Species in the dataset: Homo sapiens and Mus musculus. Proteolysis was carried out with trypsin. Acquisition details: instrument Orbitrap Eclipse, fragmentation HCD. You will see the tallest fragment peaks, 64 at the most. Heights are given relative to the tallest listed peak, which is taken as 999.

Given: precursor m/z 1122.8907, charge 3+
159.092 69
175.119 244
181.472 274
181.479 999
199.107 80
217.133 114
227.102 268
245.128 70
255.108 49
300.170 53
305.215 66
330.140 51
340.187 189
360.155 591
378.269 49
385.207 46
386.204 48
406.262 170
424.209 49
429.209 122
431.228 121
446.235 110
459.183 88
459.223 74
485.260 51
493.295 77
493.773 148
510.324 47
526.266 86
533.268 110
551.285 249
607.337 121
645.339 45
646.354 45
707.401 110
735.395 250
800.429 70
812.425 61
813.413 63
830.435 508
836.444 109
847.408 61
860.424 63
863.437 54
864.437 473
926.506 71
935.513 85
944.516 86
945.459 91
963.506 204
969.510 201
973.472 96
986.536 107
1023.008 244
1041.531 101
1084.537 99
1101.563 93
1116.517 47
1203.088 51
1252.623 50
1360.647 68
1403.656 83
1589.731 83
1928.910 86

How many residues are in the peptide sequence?
27 amino acid residues.

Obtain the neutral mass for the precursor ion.
(m/z − 1.00728) × 3 = 3365.650 Da.

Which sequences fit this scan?
(+304.21)-TSNQEVPFDVPELWFGDDRPSLSPSSR
Probability: 0.99

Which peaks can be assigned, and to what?
159.092 = Imm-W | 175.119 = y1 | 199.107 = internal PE-CO | 217.133 = internal PF-CO | 227.102 = internal PE | 245.128 = internal PF | 300.170 = internal LW | 305.215 = whole tag | 330.140 = internal SNQ | 340.187 = internal PEL | 360.155 = internal PFD | 378.269 = a1 | 385.207 = internal PSLS | 406.262 = b1 | 429.209 = y4-NH3 | 446.235 = y4 | 459.183 = internal SNQE | 459.223 = internal VPFD | 485.260 = y9-NH3 2+ | 493.295 = b2 | 493.773 = y9 2+ | 526.266 = internal PELW | 533.268 = y5 | 551.285 = y10 2+ | 607.337 = b3 | 646.354 = y6 | 707.401 = a4 | 735.395 = b4 | 812.425 = y8-H2O | 813.413 = y8-NH3 | 830.435 = y8 | 836.444 = a5 | 847.408 = b5-NH3 | 860.424 = y15 2+ | 864.437 = b5 | 935.513 = a6 | 963.506 = b6 | 969.510 = y9-NH3 | 973.472 = y17 2+ | 986.536 = y9 | 1023.008 = y18 2+ | 1084.537 = y10-NH3 | 1101.563 = y10 | 1403.656 = y13-NH3 | 1589.731 = y14-NH3 | 1928.910 = y17-NH3

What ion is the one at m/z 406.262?
Ion: b1. m/z: 406.262. Corresponds to the first residue (T), charge 1+.

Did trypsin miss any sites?
Zero missed sites.

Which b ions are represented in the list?
b1, b2, b3, b4, b5 and b6.